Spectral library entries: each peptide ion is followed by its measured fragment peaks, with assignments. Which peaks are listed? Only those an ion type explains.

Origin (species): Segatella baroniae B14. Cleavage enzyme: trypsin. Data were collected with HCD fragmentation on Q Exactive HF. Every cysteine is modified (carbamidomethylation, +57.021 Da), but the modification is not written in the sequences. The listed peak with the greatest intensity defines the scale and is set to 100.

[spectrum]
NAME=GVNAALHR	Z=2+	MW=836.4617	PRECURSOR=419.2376
Peak m/z	I(rel)	annotation
72.081	39	V immonium
86.097	25	L/I immonium
87.056	37	N immonium
110.072	9	H immonium
112.087	2	R-17 immonium
129.102	100	a(2)
143.081	9	internal-AA
157.097	17	b(2)
158.092	10	y(1)-17
175.119	23	y(1)
186.088	7	internal-NA
257.125	2	internal-NAA
271.140	13	b(3)
284.171	3	y(5)^2
312.178	10	y(2)
314.184	2	a(4)
324.168	5	b(4)-18
332.679	4	y(6)-17^2
341.192	7	y(6)^2
342.178	3	b(4)
425.261	14	y(3)
496.299	30	y(4)
509.274	5	b(6)-17
567.336	16	y(5)
664.355	6	y(6)-17
681.379	24	y(6)
Confidence: 99%

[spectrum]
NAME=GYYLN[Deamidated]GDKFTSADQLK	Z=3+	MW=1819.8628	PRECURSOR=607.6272
Peak m/z	I(rel)	annotation
129.102	16	y(1)-18
130.086	5	y(1)-17
136.076	100	Y immonium
147.113	7	y(1)
173.056	1	internal-N[Deamidated]G
193.097	40	a(2)
221.092	9	b(2)
244.093	2	internal-DQ
244.129	3	internal-DK
249.159	16	internal-YL-28
260.196	6	y(2)
277.154	3	internal-YL
288.082	4	internal-N[Deamidated]GD
315.129	1	internal-ADQ
370.244	3	y(3)-18
371.227	5	y(3)-17
384.154	10	b(3)
388.255	5	y(3)
401.168	2	internal-LN[Deamidated]GD
402.161	2	internal-SADQ
416.177	4	internal-N[Deamidated]GDK
448.219	2	internal-GDKF
503.282	5	y(4)
519.285	3	y(9)^2
574.320	5	y(5)
576.799	1	y(10)^2
596.299	1	y(11)-18^2
605.309	8	y(11)^2
653.817	4	y(12)-18^2
654.313	7	y(12)-17^2
661.351	15	y(6)
662.822	33	y(12)^2
710.358	2	y(13)-18^2
710.858	3	y(13)-18^2 13C
719.364	18	y(13)^2
744.386	1	y(7)-18
745.370	1	y(7)-17
762.399	22	y(7)
791.893	1	y(14)-18^2
800.895	8	y(14)^2
891.459	2	y(8)-18
909.466	21	y(8)
1037.563	3	y(9)
1152.584	2	y(10)
1160.520	1	b(10)
1209.613	2	y(11)
1324.638	7	y(12)
Confidence: 99%

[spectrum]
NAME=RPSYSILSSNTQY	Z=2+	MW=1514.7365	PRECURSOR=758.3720
Peak m/z	I(rel)	annotation
136.075	16	Y immonium
175.071	4	internal-SS
182.081	11	y(1)
198.087	10	internal-NT-18
201.123	4	internal-SI
202.082	7	internal-SN
212.102	9	internal-TQ-18
216.097	13	internal-NT
230.113	23	internal-TQ
254.161	6	b(2)
285.119	9	internal-SNT-18
289.114	4	internal-SSN
292.128	39	y(2)-18
293.111	29	y(2)-17
303.128	7	internal-SNT
310.139	16	y(2)
326.145	6	internal-NTQ-18
344.153	4	internal-NTQ
390.160	12	internal-SSNT
393.178	3	y(3)-18
394.160	7	y(3)-17
409.231	9	b(7)^2
411.186	6	y(3)
443.741	6	b(8)-18^2
452.747	8	b(8)^2
476.261	3	a(4)
487.259	4	b(9)-18^2
504.256	8	b(4)
508.203	3	y(4)-17
544.279	5	b(10)-18^2
573.281	3	b(5)-18
591.287	16	b(5)
594.803	26	b(11)-18^2
603.809	37	b(11)^2
658.838	4	b(12)-18^2
676.376	24	a(6)
704.372	67	b(6)
789.460	28	a(7)
817.456	100	b(7)
876.492	11	a(8)
886.476	10	b(8)-18
904.487	54	b(8)
963.523	12	a(9)
973.510	12	b(9)-18
991.519	38	b(9)
1077.565	13	a(10)
1087.554	3	b(10)-18
1088.531	4	b(10)-17
1105.562	50	b(10)
1178.614	26	a(11)
1188.599	13	b(11)-18
1206.609	26	b(11)
1306.673	3	a(12)
1334.661	7	b(12)
Confidence: 99%

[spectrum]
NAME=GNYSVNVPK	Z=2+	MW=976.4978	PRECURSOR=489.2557
Peak m/z	I(rel)	annotation
70.066	41	P immonium
72.081	25	V immonium
84.081	17	K-17 immonium
87.056	12	N immonium
101.108	3	K immonium
129.102	23	y(1)-18
130.086	13	y(1)-17
136.076	76	Y immonium
144.077	5	a(2)
147.113	29	y(1)
155.045	22	b(2)-17
169.134	3	internal-VP-28
172.072	40	b(2)
186.123	6	internal-VN-28
187.108	4	internal-SV
197.128	9	internal-VP
214.119	12	internal-VN
223.108	5	internal-YS-28
226.155	13	y(2)-18
233.092	7	internal-YS-18
244.165	100	y(2)
251.102	4	internal-YS
301.150	19	internal-SVN
318.108	5	b(3)-17
335.136	4	b(3)
343.233	19	y(3)
400.219	8	internal-SVNV
405.139	6	b(4)-17
457.277	12	y(4)
464.214	6	internal-NYSV
556.346	22	y(5)
643.377	34	y(6)
717.326	3	b(7)-17
734.351	2	b(7)
806.436	10	y(7)
Confidence: 99%